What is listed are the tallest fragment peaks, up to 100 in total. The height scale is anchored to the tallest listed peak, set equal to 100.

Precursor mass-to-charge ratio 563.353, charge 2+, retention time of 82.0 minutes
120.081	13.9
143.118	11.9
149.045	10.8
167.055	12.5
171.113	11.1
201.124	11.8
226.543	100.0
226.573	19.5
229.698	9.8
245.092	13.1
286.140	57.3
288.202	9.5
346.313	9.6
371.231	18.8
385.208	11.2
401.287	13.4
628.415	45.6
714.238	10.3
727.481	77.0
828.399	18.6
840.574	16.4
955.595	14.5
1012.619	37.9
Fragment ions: y_2 at 288.202 | y_3 at 401.287 | y_5 at 628.415 | y_6 at 727.481 | y_7 at 840.574 | y_8 at 955.595 | y_9 at 1012.619 | b_2 at 171.113 | b_3 at 286.140 | a_2 at 143.118 | internal GDIV at 385.208
Proposed peptides:
1) LGDIVQVLIR (0.99)
Modifications: none
Elemental formula: C51H92N14O14
Explained intensity: 55%
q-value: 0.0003
Observed mass: 1124.691 Da

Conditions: Sample details: organism: Fervidobacterium sp; strain: DSM 21710; genome: CP126500. For digestion, trypsin was used. Spectrometer: Orbitrap Exploris 480.